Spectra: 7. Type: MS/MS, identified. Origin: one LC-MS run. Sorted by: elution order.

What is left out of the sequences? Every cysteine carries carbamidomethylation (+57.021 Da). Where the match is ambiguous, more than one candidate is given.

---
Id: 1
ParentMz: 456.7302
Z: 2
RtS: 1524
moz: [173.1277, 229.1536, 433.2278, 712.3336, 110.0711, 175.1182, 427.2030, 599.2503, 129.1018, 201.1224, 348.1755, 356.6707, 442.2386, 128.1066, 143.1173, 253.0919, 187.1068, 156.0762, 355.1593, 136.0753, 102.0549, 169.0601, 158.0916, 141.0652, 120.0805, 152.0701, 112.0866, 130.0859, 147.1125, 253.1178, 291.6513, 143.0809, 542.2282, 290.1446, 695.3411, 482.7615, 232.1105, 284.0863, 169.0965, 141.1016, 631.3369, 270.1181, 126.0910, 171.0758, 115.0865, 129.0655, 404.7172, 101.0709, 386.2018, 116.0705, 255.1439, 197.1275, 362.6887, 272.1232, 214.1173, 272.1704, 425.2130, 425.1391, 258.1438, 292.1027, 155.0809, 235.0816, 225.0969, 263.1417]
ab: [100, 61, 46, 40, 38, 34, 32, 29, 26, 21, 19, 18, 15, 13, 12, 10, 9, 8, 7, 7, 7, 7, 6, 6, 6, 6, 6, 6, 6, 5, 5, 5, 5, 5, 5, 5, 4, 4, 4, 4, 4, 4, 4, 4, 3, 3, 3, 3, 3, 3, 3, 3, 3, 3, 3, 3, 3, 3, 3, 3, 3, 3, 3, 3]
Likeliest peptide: SILGDHDR (0.99)
Fragment assignments:
- imm H, 110.0711
- imm R-NH3, 112.0866
- y1-NH3, 158.0916
- a2, 173.1277
- y1, 175.1182
- b2, 201.1224
- DH-CO internal, 225.0969
- DH internal, 253.0919
- y2, 290.1446
- y6²⁺, 356.6707
- GDHD internal, 425.1391
- y3, 427.2030
- y4, 542.2282
- y5, 599.2503
- y6, 712.3336

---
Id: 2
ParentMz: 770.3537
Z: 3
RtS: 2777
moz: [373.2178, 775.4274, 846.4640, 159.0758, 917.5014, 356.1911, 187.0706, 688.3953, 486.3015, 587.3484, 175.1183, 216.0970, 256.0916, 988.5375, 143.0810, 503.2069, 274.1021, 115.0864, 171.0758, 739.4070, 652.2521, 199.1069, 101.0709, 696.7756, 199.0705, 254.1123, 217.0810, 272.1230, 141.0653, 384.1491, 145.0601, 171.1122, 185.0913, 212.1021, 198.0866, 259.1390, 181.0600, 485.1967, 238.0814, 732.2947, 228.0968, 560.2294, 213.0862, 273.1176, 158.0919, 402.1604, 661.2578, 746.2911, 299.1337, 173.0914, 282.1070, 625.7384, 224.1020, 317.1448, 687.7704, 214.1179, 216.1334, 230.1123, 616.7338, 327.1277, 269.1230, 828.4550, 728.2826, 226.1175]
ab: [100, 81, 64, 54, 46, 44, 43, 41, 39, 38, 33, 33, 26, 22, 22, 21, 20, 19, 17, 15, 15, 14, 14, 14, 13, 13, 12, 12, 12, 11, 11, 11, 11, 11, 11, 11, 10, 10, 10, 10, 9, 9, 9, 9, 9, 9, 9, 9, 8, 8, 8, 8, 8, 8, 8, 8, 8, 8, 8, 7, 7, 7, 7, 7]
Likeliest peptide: DASQTGGESGSGDTAAAASTTIPTR (0.99)
Fragment assignments:
- imm Q, 101.0709
- AA-CO internal, 115.0864
- AA internal, 143.0810
- SG internal, 145.0601
- y1-NH3, 158.0919
- a2, 159.0758
- PT-CO internal, 171.1122
- TA internal, 173.0914
- y1, 175.1183
- b2, 187.0706
- SQ-H2O internal, 198.0866
- ES-H2O internal, 199.0705
- PT internal, 199.1069
- QT-H2O internal, 212.1021
- AAA internal, 214.1179
- SQ internal, 216.0970
- ES internal, 217.0810
- QT internal, 230.1123
- b3-H2O, 256.0916
- y2-NH3, 259.1390
- b3, 274.1021
- SQT-H2O internal, 299.1337
- SQT internal, 317.1448
- y3-NH3, 356.1911
- y3, 373.2178
- b4-H2O, 384.1491
- b4, 402.1604
- b5-H2O, 485.1967
- y4, 486.3015
- b5, 503.2069
- b6, 560.2294
- y5, 587.3484
- y6, 688.3953
- b8-H2O, 728.2826
- b8, 746.2911
- y7, 775.4274
- y8-H2O, 828.4550
- y8, 846.4640
- y9, 917.5014
- y10, 988.5375

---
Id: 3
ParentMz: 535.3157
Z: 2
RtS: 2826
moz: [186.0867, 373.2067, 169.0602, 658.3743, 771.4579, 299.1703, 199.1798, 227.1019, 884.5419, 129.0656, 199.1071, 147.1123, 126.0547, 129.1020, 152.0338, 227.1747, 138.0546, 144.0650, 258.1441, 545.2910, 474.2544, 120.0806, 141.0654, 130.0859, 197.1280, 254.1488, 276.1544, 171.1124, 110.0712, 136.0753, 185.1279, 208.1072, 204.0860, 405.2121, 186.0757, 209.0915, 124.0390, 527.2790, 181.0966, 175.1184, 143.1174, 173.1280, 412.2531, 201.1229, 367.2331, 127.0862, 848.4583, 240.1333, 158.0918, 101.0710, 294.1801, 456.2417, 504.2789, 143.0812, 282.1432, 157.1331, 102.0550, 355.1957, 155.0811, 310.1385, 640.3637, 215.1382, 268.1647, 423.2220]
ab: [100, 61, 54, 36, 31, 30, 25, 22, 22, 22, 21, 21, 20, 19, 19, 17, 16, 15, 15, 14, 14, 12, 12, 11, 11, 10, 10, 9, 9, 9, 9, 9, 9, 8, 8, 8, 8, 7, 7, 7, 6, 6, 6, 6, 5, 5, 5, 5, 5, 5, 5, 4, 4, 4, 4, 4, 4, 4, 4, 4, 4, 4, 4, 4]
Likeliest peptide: GQLIIATPEK (0.99)
Fragment assignments:
- imm Q, 101.0710
- imm E, 102.0550
- y1-H2O, 129.1020
- y1-NH3, 130.0859
- y1, 147.1123
- IA-CO internal, 157.1331
- a2, 158.0918
- b2-NH3, 169.0602
- TP-CO internal, 171.1124
- TP-H2O internal, 181.0966
- IA internal, 185.1279
- b2, 186.0867
- TP internal, 199.1071
- LI-CO internal, 199.1798
- PE-H2O internal, 209.0915
- PE internal, 227.1019
- LI internal, 227.1747
- y2-H2O, 258.1441
- y2, 276.1544
- b3-NH3, 282.1432
- b3, 299.1703
- y3-H2O, 355.1957
- y3, 373.2067
- b4, 412.2531
- y4-H2O, 456.2417
- y4, 474.2544
- y5-H2O, 527.2790
- y5, 545.2910
- y6-H2O, 640.3637
- y6, 658.3743
- y7, 771.4579
- y8, 884.5419

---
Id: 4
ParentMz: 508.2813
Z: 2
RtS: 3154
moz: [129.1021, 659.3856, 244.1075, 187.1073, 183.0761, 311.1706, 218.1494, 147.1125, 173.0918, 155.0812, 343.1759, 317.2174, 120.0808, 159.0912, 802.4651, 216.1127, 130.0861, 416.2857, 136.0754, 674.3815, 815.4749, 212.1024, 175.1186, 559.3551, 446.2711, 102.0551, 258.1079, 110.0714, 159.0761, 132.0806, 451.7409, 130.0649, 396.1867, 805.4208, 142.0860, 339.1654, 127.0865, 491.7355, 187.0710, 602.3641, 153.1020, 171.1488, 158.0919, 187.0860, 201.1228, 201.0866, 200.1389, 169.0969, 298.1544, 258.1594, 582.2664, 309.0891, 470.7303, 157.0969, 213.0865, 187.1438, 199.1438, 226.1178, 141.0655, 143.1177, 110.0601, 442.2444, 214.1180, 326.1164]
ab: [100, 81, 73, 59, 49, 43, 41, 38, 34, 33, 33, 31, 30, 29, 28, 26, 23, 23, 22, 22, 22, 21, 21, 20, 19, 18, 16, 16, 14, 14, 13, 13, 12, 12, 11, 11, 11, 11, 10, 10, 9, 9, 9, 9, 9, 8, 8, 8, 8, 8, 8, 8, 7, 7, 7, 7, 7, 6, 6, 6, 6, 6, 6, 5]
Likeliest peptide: EAGVGWVVAK (0.99)
Fragment assignments:
- a1, 102.0551
- y1-H2O, 129.1021
- y1-NH3, 130.0861
- y1, 147.1125
- imm W, 159.0912
- a2, 173.0918
- b2-H2O, 183.0761
- y2-H2O, 200.1389
- b2, 201.0866
- y2-NH3, 201.1228
- GVG internal, 214.1180
- y2, 218.1494
- b3, 258.1079
- y3, 317.2174
- b4-H2O, 339.1654
- VGW internal, 343.1759
- b5-H2O, 396.1867
- y4, 416.2857
- VGWV internal, 442.2444
- b6-H2O, 582.2664
- y5, 602.3641
- y6, 659.3856
- y8, 815.4749

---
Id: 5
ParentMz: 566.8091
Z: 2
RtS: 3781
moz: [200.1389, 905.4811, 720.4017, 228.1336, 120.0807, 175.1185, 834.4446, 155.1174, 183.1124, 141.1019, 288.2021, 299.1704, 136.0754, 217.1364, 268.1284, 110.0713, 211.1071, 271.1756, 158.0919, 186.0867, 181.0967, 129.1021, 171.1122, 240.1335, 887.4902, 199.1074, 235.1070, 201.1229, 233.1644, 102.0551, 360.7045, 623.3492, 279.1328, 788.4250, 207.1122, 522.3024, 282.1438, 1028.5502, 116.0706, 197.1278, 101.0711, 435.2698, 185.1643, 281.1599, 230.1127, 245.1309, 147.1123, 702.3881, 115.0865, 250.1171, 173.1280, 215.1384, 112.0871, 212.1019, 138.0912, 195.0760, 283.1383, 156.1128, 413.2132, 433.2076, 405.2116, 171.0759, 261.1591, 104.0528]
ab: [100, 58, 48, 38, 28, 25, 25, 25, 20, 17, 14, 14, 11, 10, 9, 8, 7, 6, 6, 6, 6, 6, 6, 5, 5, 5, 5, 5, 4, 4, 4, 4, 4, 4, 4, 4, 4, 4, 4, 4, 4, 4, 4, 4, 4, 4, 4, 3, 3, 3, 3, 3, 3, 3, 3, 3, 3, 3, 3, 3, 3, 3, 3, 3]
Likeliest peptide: NIANPTSFIR (0.99)
Fragment assignments:
- imm R-NH3, 112.0871
- imm F, 120.0807
- y1-NH3, 158.0919
- PT-CO internal, 171.1122
- y1, 175.1185
- PT-H2O internal, 181.0967
- AN internal, 186.0867
- PT internal, 199.1074
- a2, 200.1389
- SF-CO internal, 207.1122
- b2-NH3, 211.1071
- NP internal, 212.1019
- b2, 228.1336
- FI-CO internal, 233.1644
- SF internal, 235.1070
- FI internal, 261.1591
- a3, 271.1756
- b3-H2O, 281.1599
- b3-NH3, 282.1438
- ANP internal, 283.1383
- y2, 288.2021
- b3, 299.1704
- y6²⁺, 360.7045
- b4, 413.2132
- PTSF internal, 433.2076
- y3, 435.2698
- y4, 522.3024
- y5, 623.3492
- y6-H2O, 702.3881
- y6, 720.4017
- y7, 834.4446
- y8, 905.4811

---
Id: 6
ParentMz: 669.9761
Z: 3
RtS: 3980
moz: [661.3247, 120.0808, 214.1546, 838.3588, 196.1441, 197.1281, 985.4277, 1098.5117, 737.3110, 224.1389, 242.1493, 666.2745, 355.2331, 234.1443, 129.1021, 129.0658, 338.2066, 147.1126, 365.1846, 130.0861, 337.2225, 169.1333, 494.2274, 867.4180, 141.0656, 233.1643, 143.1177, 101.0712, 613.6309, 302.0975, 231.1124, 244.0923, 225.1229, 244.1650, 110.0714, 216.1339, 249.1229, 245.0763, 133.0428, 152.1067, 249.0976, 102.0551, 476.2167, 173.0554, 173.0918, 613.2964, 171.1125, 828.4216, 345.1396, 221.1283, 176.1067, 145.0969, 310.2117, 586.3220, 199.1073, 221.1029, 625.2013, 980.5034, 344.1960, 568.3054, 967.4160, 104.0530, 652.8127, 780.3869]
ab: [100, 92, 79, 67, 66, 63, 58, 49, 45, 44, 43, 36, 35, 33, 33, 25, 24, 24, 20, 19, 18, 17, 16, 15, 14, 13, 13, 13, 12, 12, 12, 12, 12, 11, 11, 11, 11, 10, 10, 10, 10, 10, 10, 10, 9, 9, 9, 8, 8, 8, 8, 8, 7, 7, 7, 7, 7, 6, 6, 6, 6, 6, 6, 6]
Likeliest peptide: QHCTDICIISSEAQFAK (0.85)
Fragment assignments:
- a1, 101.0712
- imm E, 102.0551
- imm H, 110.0714
- imm F, 120.0808
- y1-H2O, 129.1021
- y1-NH3, 130.0861
- imm C(cam), 133.0428
- y1, 147.1126
- b2-NH3, 249.0976
- b5-NH3, 625.2013
- b6-H2O, 737.3110
- y7, 780.3869
- y8, 867.4180
- y9, 980.5034
Apparently also in the isolation window: QLLFTAGDEMSK (2+), giving y2 234.1443, b2 242.1493, b3 355.2331, y3 365.1846, y4 494.2274, y6 666.2745, y8 838.3588, y9 985.4277, y10 1098.5117

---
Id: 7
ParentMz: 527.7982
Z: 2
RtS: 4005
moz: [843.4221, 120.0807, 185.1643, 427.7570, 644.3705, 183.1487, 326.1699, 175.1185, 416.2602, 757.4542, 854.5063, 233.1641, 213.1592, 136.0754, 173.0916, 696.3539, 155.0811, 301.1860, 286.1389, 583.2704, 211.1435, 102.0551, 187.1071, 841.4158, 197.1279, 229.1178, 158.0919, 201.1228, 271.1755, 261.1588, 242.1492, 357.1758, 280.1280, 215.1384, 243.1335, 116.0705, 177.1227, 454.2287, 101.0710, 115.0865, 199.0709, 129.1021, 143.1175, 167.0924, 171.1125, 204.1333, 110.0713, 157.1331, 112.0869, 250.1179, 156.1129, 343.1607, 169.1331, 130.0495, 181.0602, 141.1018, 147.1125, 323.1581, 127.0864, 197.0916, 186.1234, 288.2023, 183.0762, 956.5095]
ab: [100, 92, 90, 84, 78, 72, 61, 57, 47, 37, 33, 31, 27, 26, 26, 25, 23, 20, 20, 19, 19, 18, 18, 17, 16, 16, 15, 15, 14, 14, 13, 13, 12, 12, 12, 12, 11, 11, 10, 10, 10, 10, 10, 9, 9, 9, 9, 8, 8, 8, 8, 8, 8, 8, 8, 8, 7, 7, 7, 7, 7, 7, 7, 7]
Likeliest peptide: EAPLDLGAIR (0.99)
Fragment assignments:
- a1, 102.0551
- imm R-NH3, 112.0869
- y1-NH3, 158.0919
- a2, 173.0916
- y1, 175.1185
- b2-H2O, 183.0762
- LGA internal, 242.1492
- y2-NH3, 271.1755
- b3-H2O, 280.1280
- DLG internal, 286.1389
- y2, 288.2023
- PLD internal, 326.1699
- DLGA internal, 357.1758
- y4, 416.2602
- y8²⁺, 427.7570
- y6, 644.3705
- b7, 696.3539
- y7, 757.4542
- y8, 854.5063

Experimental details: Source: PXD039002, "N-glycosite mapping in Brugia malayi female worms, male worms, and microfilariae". The sample was sourced from Brugia malayi. The study maps N-linked glycosylation sites across the proteome of the filarial parasite Brugia malayi at three host stages: adult female worms, adult male worms and microfilariae. Tryptic peptides were deglycosylated with PNGase F in 18O water, either without enrichment (total) or after Fbs1-GYR enrichment of N-glycopeptides. Each stage sample was a pooled lysate analysed in technical triplicate. Sample conditions: material: microfilariae; time: microfilariae; treatment: PNGase F deglycosylation in 18O water; extract: total tryptic peptides (no enrichment). Proteolysis: trypsin. Which instrument and fragmentation? Q Exactive and HCD.